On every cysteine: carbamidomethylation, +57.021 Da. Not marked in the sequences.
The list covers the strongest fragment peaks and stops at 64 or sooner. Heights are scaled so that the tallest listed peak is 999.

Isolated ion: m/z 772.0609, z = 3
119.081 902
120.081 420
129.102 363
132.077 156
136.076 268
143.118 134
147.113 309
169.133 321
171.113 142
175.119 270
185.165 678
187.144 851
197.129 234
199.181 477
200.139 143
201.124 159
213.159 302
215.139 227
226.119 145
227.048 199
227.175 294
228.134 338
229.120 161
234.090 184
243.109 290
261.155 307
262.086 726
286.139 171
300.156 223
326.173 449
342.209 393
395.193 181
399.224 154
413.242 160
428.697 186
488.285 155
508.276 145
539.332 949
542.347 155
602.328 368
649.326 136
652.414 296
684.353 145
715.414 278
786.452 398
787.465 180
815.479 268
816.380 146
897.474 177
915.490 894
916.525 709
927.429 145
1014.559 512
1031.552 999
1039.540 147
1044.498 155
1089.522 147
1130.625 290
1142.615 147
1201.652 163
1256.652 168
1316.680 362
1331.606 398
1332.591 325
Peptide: TCPVESLSAINQVEALNNLNK - confident
Monoisotopic mass: 2313.1635 Da; Mass error: -1.1 ppm; Matched intensity: 29%; Bond coverage: 11 of 20; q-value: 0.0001; Taxon: Homo sapiens; Neutral mass: 2313.161 Da; Order not shown by the fragments: T1-C2, P3-I10, N18-L19
Peak assignments:
119.081 902 ?
120.081 420 ?
129.102 363 y(1)-H2O
132.077 156 ?
136.076 268 ?
143.118 134 ?
147.113 309 y(1)
169.133 321 ?
171.113 142 ?
175.119 270 ?
185.165 678 ?
187.144 851 ?
197.129 234 ?
199.181 477 ?
200.139 143 ?
201.124 159 ?
213.159 302 ?
215.139 227 ?
226.119 145 ?
227.048 199 ?
227.175 294 ?
228.134 338 ?
229.120 161 ?
234.090 184 a(2)
243.109 290 ?
261.155 307 y(2)
262.086 726 b(2)
286.139 171 ?
300.156 223 int. VEA
326.173 449 int. PVE
342.209 393 ?
395.193 181 ?
399.224 154 ?
413.242 160 ?
428.697 186 ?
488.285 155 y(4)
508.276 145 ?
539.332 949 ?
542.347 155 ?
602.328 368 y(5)
649.326 136 ?
652.414 296 ?
684.353 145 ?
715.414 278 y(6)
786.452 398 y(7)
787.465 180 ?
815.479 268 ?
816.380 146 ?
897.474 177 y(8)-H2O
915.490 894 y(8)
916.525 709 ?
927.429 145 b(9)-H2O
1014.559 512 y(9)
1031.552 999 ?
1039.540 147 ?
1044.498 155 ?
1089.522 147 ?
1130.625 290 ?
1142.615 147 y(10)
1201.652 163 ?
1256.652 168 y(11)
1316.680 362 ?
1331.606 398 ?
1332.591 325 ?
Likely co-fragmented peptide: LLDAVDTYIPVPAR (2+), giving 175.119 -> y(1); 227.175 -> b(2); 413.242 -> b(4); 539.332 -> y(5); 652.414 -> y(6); 815.479 -> y(7); 916.525 -> y(8); 1031.552 -> y(9); 1130.625 -> y(10); 1201.652 -> y(11); 1316.680 -> y(12)

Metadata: The sample under study is from Homo sapiens. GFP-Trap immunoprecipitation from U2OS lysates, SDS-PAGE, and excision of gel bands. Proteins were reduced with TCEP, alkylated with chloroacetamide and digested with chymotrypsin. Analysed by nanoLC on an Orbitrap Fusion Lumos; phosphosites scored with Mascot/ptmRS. Recorded for this sample: strain: U2OS; material: cells; genotype: TMEM55B wild type-GFP expression (adenovirus); extract: GFP pull-down, gel band, chymotrypsin digest. Spectra from Orbitrap Fusion Lumos, fragmentation method HCD.